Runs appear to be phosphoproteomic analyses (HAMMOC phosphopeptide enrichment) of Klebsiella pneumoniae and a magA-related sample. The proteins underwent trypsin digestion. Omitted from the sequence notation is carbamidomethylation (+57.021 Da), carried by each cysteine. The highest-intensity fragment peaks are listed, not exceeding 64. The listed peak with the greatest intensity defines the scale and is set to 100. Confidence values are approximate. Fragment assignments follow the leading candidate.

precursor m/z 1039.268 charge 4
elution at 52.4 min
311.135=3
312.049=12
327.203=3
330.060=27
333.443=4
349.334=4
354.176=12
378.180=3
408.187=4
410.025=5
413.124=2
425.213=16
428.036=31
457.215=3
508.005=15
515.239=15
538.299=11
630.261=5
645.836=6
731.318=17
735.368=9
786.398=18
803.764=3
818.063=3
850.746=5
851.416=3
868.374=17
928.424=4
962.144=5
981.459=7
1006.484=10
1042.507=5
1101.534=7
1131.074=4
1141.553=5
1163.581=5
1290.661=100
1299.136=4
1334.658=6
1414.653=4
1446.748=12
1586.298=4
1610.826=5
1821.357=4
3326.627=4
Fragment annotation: 378.180 -> y(3); 515.239 -> y(4); 630.261 -> y(5); 731.318 -> y(6); 868.374 -> y(7); 981.459 -> y(8); 1290.661 -> y(11); 645.836 -> y(11)++; 1446.748 -> y(13); 1131.074 -> b(23)-H2O++; 354.176 -> int. PQGA; 413.124 -> int. DHC; 425.213 -> int. PQGAA; 457.215 -> int. HYGV; 538.299 -> int. PQGAAI
Leading candidate: TDVPQGAAILGAISGAHHVHQM(+15.99)AEHYGVPVILHTDHCAK - tentative
Observed mass: 4153.043 Da